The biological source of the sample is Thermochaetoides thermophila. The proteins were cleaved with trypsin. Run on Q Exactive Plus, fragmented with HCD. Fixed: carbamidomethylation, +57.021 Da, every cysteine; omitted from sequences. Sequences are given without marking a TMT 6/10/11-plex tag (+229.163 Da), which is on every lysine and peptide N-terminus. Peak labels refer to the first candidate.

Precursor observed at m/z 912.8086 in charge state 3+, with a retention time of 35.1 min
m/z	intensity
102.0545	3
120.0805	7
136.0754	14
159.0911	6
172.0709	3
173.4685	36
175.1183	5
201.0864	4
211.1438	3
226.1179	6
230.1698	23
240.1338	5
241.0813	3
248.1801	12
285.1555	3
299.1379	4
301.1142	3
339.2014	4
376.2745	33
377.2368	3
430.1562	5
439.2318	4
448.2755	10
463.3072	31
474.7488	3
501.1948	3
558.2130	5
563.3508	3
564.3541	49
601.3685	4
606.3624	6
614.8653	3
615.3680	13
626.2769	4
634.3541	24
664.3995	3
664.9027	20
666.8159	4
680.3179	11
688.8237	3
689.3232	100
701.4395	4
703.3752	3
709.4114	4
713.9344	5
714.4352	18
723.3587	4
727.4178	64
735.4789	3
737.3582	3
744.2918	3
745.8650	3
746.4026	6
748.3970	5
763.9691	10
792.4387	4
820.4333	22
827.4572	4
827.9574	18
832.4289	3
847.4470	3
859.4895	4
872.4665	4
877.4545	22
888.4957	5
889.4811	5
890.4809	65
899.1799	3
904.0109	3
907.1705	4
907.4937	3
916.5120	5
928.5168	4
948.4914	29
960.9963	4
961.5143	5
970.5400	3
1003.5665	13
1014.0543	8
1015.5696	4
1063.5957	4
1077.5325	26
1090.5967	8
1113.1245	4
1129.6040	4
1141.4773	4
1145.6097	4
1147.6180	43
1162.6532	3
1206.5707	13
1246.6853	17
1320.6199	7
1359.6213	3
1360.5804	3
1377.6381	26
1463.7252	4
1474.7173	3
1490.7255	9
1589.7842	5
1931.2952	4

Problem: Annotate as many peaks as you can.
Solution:
890.4809	y5
727.4178	y4
564.3541	y3
1147.6180	y8
376.2745	y1
463.3072	y2
948.4914	b6
1377.6381	b10
1077.5325	b7
634.3541	b3
230.1698	whole tag
820.4333	b4
877.4545	b5
1246.6853	y9
136.0754	Y immonium
1206.5707	b8
1003.5665	y6
448.2755	b2
1490.7255	b11
1090.5967	y7
120.0805	F immonium
1320.6199	b9
606.3624	a3
159.0911	W immonium
430.1562	internal-EENG
1589.7842	b12
872.4665	y5-H2O
1129.6040	y8-H2O
792.4387	a4
201.0864	internal-AE
709.4114	y4-H2O
1359.6213	b10-H2O
102.0545	E immonium
172.0709	internal-NG
377.2368	b1
301.1142	internal-ENG
285.1555	internal-NGL

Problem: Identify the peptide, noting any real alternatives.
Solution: FAWWGAEENGLVGSLYYTSK
Posterior probability: 99%

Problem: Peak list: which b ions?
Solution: b1, b2, b3, b4, b5, b6, b7, b8, b9, b10, b11 and b12.

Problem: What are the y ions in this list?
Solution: y1, y2, y3, y4, y5, y6, y7, y8 and y9.